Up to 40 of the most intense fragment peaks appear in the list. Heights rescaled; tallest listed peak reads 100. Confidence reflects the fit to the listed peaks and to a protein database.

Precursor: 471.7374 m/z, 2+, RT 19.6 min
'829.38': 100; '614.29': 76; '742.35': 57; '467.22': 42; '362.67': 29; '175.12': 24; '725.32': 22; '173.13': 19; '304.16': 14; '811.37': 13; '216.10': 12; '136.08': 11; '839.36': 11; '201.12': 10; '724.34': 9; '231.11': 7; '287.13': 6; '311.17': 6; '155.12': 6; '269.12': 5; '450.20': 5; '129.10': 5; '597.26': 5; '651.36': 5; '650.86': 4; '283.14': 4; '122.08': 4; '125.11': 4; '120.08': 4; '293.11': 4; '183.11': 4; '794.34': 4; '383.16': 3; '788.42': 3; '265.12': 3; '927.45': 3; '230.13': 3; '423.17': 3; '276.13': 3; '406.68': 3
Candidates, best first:
1. LSQFYER (prob. 0.99)
Modified residues: none | Elemental formula: C43H63N11O13 | Precursor mass error: -0.5 ppm | Share of listed intensity explained: 87% | Protein's organism: Spironucleus salmonicida | Neutral mass: 941.460 Da | Order not fixed by the main ion series: none
Annotation: imm F 120.08 | imm Y 136.08 | a_2 173.13 | y_1 175.12 | b_2-H2O 183.11 | b_2 201.12 | internal-SQ 216.10 | internal-YE-CO 265.12 | internal-QF 276.13 | y_2-NH3 287.13 | internal-YE 293.11 | y_2 304.16 | b_3-H2O 311.17 | y_5-H2O++ 362.67 | y_6-NH3++ 406.68 | y_3-NH3 450.20 | y_3 467.22 | y_4-NH3 597.26 | y_4 614.29 | y_5-H2O 724.34 | y_5-NH3 725.32 | y_5 742.35 | y_6-H2O 811.37 | y_6 829.38

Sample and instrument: Source organism: Spironucleus salmonicida. Experimental condition: extract: native anti-HA co-immunoprecipitation eluate. Digestion protease: trypsin. Mass spectrometer used: Orbitrap Fusion Lumos.